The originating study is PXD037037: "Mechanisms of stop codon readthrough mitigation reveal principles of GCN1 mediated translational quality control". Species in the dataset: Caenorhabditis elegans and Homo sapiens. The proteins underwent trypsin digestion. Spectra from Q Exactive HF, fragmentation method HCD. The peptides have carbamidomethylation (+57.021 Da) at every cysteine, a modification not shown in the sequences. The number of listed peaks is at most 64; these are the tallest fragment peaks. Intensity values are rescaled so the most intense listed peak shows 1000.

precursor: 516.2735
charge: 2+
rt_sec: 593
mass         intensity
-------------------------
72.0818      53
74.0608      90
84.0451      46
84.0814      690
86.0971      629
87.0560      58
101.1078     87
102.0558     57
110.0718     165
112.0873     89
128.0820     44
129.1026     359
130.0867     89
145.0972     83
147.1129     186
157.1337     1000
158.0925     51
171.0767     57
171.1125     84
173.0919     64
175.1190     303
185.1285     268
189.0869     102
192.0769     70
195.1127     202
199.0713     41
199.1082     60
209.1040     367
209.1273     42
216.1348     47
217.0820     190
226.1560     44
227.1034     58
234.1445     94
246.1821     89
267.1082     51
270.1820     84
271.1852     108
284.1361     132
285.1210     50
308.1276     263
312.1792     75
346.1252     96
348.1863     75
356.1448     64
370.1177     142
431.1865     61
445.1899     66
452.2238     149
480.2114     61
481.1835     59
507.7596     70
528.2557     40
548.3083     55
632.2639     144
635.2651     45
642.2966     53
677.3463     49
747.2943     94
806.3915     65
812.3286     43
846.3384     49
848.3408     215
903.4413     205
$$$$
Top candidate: KPEESLNSK
Match confidence: almost certain, 99%
Mods: none
Bond coverage: 7 of 8
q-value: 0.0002
Species: Caenorhabditis elegans
Observed mass: 1030.532 Da
Residues whose order the peaks leave open: S5-L6
Peak identities: y1 at 147.11, y2 at 234.14, y3 at 348.19, y5 at 548.31, y6 at 677.35, y7 at 806.39, y8 at 903.44, y8^2 at 452.22, b2 at 226.16, y1-18 at 129.10, y1-17 at 130.09, y2-18 at 216.13, b2-17 at 209.13, a1 at 101.11, precursor-17^2 at 507.76, internal EES at 346.13, internal PEE at 356.14, imm(E-18) at 84.05, imm(K-17) at 84.08, imm(L/I) at 86.10, imm(N) at 87.06, imm(E) at 102.06